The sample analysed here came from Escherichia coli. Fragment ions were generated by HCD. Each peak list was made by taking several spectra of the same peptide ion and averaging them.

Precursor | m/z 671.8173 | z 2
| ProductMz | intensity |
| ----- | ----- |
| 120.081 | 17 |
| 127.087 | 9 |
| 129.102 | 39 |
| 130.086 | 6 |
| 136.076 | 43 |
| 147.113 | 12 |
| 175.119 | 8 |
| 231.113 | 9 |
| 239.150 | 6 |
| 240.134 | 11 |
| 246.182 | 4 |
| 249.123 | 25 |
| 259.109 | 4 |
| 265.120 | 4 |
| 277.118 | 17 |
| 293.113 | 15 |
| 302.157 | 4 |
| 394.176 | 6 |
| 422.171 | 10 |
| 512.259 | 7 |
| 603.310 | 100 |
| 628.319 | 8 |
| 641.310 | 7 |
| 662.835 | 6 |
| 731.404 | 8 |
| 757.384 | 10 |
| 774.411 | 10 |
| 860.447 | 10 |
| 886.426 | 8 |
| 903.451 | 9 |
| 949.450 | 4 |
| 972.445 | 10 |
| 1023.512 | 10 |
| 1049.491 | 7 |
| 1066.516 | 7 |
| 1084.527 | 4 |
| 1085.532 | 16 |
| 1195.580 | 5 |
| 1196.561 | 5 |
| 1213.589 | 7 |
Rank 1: EFYEK[Carbamyl]PTTER [secure]
Mods: carbamylation on K5; Bonds covered: 6 of 9; Residues whose order the peaks leave open: P6-E9
Fragment assignments: 603.310 (y5+) | 136.076 (immonium Y) | 249.123 (a2+) | 120.081 (immonium F) | 277.118 (b2+) | 293.113 (int YE) | 774.411 (y6+) | 422.171 (b3-H2O+) | 757.384 (y6-NH3+) | 903.451 (y7+) | 175.119 (y1+) | 886.426 (y7-NH3+) | 1049.491 (y8-NH3+) | 1213.589 (y9+) | 1066.516 (y8+) | 1195.580 (y9-H2O+) | 1196.561 (y9-NH3+) | 259.109 (b2-H2O+) | 265.120 (int YE-CO) | 302.157 (y5++)